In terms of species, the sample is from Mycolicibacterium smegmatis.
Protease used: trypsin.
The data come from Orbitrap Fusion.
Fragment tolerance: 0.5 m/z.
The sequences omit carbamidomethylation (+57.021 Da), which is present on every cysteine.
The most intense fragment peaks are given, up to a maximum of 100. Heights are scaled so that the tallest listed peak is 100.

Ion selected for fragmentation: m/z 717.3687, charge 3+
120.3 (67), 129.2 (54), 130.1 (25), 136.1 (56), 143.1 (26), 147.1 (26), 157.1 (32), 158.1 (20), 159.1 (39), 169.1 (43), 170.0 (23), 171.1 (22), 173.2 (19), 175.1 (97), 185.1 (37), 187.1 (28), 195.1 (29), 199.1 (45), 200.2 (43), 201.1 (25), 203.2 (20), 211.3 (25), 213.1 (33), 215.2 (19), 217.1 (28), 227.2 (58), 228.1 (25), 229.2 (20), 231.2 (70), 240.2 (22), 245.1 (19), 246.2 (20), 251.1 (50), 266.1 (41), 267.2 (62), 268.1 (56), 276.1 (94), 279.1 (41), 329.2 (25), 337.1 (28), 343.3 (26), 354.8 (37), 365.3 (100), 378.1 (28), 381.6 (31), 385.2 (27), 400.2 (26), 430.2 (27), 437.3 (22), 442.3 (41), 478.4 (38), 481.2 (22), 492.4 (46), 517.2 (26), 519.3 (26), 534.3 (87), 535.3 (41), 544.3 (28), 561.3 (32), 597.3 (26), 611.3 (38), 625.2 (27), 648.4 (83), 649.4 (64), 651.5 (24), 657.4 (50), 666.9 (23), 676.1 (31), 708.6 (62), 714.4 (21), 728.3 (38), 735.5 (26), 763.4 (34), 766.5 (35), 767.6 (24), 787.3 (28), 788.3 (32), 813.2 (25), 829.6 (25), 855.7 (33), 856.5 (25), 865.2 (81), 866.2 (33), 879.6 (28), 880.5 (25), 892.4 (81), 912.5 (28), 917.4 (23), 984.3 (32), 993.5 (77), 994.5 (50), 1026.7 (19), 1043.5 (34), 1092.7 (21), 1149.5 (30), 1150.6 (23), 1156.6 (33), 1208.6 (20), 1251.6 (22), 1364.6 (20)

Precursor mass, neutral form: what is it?
The neutral mass is 2149.084 Da, from (m/z − 1.00728) × 3.

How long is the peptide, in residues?
Peptide length = 20 residues.

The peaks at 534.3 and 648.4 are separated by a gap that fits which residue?
Spacing 114.1 -> asparagine (N), residue mass 114.0.

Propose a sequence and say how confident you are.
GAFFPPAVLTGVTEDNPVYR (99%)

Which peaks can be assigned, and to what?
  120.3 imm(F)
  129.2 b2
  136.1 imm(Y)
  175.1 y1
  276.1 b3
  437.3 y3
  492.4 b10-H2O²⁺
  534.3 y4
  535.3 y4 isotope
  648.4 y5
  763.4 y6
  787.3 b8
  892.4 y7
  993.5 y8
  994.5 y8 isotope
  1149.5 y10
  1150.6 y10 isotope

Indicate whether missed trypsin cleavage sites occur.
Missed sites: 0.

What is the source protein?
[NADP+] succinate-semialdehyde dehydrogenase (MSMEG_6452, A0R678), residues 333 to 352; the same sequence is also encoded elsewhere (other genes: 1).

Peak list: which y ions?
y1, y3, y4, y5, y6, y7, y8 and y10.